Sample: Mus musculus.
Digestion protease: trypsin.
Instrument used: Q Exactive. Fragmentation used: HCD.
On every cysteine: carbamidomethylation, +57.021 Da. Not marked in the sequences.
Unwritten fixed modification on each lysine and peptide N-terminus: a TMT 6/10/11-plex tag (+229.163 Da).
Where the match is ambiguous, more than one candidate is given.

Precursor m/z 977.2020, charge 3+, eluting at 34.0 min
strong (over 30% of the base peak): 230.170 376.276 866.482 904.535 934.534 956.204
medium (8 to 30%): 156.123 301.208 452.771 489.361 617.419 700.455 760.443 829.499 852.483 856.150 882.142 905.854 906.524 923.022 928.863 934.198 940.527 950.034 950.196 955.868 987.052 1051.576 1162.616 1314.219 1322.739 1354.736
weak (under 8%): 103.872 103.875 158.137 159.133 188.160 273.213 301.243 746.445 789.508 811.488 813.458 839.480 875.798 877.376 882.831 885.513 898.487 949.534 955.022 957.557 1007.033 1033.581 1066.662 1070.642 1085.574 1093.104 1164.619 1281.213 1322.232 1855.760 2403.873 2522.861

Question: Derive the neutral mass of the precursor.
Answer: The calculation (m/z − 1.00728) × 3 returns 2928.584 Da.

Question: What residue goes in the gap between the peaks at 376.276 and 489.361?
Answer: Gap of 113.085 observed, consistent with residue mass 113.084 for leucine or isoleucine (L/I).

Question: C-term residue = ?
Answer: That is lysine (K).

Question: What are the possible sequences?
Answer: AMKDEEKM(+15.99)ELQEM(+15.99)QLK (near certain)

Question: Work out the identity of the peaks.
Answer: 376.28 y1; 489.36 y2; 617.42 y3; 301.21 b1; 789.51 b3; 904.54 b4; 452.77 b4++; 1033.58 b5; 1162.62 b6; 760.44 b7++; 898.49 b9++; 955.02 b10++; 700.46 y4-CH4SO; 746.45 y4-H2O; 829.50 y5-CH4SO; 957.56 y6-CH4SO; 1070.64 y7-CH4SO; 273.21 a1; 955.87 prec-CH4SO+++; 230.17 cleaved tag

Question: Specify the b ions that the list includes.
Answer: b1, b3, b4, b5, b6, b7, b9 and b10.

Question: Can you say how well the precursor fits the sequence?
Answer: Calc. m/z 977.2000, error +2.0 ppm.